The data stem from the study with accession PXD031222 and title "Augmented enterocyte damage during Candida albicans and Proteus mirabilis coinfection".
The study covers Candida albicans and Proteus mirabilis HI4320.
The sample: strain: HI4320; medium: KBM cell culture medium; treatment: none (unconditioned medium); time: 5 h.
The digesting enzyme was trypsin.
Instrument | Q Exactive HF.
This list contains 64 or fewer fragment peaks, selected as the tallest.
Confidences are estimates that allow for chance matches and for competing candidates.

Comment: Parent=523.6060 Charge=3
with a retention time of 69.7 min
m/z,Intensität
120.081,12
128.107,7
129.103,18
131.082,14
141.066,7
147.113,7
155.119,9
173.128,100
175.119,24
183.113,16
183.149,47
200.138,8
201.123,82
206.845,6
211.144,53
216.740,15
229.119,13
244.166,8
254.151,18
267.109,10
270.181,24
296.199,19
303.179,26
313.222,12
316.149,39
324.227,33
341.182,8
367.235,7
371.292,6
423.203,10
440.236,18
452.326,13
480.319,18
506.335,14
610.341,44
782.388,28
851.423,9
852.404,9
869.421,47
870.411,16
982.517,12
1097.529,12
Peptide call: ASLSLDLSGDGLHQR - 0.99
PTMs: none | Formula: C65H109N21O24 | Error: +0.5 ppm | Share of listed intensity explained: 37% | Bonds covered: 8 of 14 | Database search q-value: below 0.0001 | Species: Proteus mirabilis | Precursor neutral mass: 1567.796 Da | Residues whose order the peaks leave open: A1-L5, G9-D10, G11-L12
Explained peaks:
131.08 → a2
141.07 → b2-H2O
175.12 → y1
244.17 → a3
254.15 → b3-H2O
303.18 → y2
316.15 → SLD internal
341.18 → b4-H2O
423.20 → y3-NH3
440.24 → y3
610.34 → y5
782.39 → y7
851.42 → y8-H2O
852.40 → y8-NH3
869.42 → y8
982.52 → y9
1097.53 → y10